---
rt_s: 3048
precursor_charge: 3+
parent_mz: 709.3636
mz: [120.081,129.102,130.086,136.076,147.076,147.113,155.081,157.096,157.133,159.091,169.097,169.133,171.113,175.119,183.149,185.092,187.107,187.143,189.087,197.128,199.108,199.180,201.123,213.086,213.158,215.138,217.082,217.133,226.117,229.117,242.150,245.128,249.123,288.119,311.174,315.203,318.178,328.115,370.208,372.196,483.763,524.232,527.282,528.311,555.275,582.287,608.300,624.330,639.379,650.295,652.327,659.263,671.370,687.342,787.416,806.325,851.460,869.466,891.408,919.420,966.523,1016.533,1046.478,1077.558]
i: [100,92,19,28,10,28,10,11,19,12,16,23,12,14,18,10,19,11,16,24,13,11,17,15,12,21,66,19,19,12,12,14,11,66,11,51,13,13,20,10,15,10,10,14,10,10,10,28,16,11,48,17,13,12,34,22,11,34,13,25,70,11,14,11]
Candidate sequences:
1) DKDGNEFLLQPPTGEGLPAK, 90%
Modified residues: none | Monoisotopic mass: 2125.0691 Da | Precursor error: -0.1 ppm | Cleavages seen: 8 of 19 | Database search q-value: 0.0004
Fragment ions: 120.081 [imm(F)]; 129.102 [y1-H2O]; 966.523 [y10]; 288.119 [internal TGE]; 315.203 [y3]; 869.466 [y9]; 147.113 [y1]; 919.420 [b8]; 806.325 [b7]; 130.086 [y1-NH3]; 226.117 [b2-H2O]; 659.263 [b6]; 201.123 [y2-NH3]; 483.763 [y10++]; 671.370 [y7]; 851.460 [y9-H2O]; 1077.558 [y11-NH3]; 555.275 [internal PTGEGL]

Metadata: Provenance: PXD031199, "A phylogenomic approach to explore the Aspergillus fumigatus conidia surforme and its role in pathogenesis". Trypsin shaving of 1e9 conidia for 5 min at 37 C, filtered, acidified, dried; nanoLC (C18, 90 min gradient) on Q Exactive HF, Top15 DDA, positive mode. Recorded for this sample: material: conidial surface peptides (trypsin shaving); medium: potato dextrose agar. Proteins were digested with trypsin. Data were collected on Q Exactive HF.